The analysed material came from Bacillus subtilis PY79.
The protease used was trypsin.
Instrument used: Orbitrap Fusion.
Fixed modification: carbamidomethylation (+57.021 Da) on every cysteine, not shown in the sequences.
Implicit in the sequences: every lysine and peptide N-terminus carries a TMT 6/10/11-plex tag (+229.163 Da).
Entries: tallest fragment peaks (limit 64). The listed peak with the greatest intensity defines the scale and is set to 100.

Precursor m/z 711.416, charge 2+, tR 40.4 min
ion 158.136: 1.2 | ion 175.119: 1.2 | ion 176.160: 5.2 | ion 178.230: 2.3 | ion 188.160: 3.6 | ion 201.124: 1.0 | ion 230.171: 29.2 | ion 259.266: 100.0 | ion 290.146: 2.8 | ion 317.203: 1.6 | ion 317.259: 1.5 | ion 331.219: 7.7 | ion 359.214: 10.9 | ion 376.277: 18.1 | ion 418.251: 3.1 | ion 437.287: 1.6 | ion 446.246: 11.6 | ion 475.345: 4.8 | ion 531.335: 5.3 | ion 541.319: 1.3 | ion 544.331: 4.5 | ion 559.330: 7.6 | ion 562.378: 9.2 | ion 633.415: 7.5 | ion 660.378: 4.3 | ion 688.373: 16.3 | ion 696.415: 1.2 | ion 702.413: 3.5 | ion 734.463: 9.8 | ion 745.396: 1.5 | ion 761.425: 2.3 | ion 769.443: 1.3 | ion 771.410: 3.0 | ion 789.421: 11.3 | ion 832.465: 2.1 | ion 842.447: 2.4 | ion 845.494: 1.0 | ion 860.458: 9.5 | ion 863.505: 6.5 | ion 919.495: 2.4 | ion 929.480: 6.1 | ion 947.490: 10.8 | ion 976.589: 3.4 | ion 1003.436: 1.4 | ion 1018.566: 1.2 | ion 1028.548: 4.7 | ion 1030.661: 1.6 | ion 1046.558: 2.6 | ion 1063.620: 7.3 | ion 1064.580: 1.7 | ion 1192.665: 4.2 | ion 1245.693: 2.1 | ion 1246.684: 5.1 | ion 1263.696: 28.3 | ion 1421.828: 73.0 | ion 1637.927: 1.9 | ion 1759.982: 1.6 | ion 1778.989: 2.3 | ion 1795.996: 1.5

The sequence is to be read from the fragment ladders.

Taking the precursor at m/z 711.416 with its charge of 2+, we get a neutral mass of 1420.817 Da.

From a start of water plus a proton (19.018), the y ions read from the C-terminal end:
y1 376.277: +357.259 = K(+229.16)
y2 475.345: +99.068 = V
y3 562.378: +87.033 = S
y4 633.415: +71.037 = A
y5 734.463: +101.048 = T
y6 863.505: +129.042 = E
y7 976.589: +113.084 = L/I
y8 1063.620: +87.031 = S
Last y ion to MH+: 358.20 = E with the terminal +229.16

b ions read from the N-terminal end; the starting point is a proton (1.007):
b1 359.214: +358.207 = E with the terminal +229.16
b2 446.246: +87.032 = S
b3 559.330: +113.084 = L/I
b4 688.373: +129.043 = E
b5 789.421: +101.048 = T
b6 860.458: +71.037 = A
b7 947.490: +87.032 = S
b8 1046.558: +99.068 = V
Gap between the last b ion and the whole peptide (MH+, less water): 357.26 = K(+229.16)

So the match is ESLETASVK, and its mass works out to 1420.818 Da. The masses do not tell L from I, so that choice is not read from the ladders.

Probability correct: 99%
What each peak is:
| m/z | ion |
|---|---|
| 230.171 | tag ion |
| 331.219 | a1 |
| 359.214 | b1 |
| 376.277 | y1 |
| 418.251 | a2 |
| 446.246 | b2 |
| 475.345 | y2 |
| 531.335 | a3 |
| 541.319 | b3-H2O |
| 559.330 | b3 |
| 562.378 | y3 |
| 633.415 | y4 |
| 660.378 | a4 |
| 688.373 | b4 |
| 702.413 | p-H2O++ |
| 734.463 | y5 |
| 761.425 | a5 |
| 771.410 | b5-H2O |
| 789.421 | b5 |
| 832.465 | a6 |
| 842.447 | b6-H2O |
| 845.494 | y6-H2O |
| 860.458 | b6 |
| 863.505 | y6 |
| 919.495 | a7 |
| 929.480 | b7-H2O |
| 947.490 | b7 |
| 976.589 | y7 |
| 1018.566 | a8 |
| 1028.548 | b8-H2O |
| 1046.558 | b8 |
| 1063.620 | y8 |
| 1421.828 | p |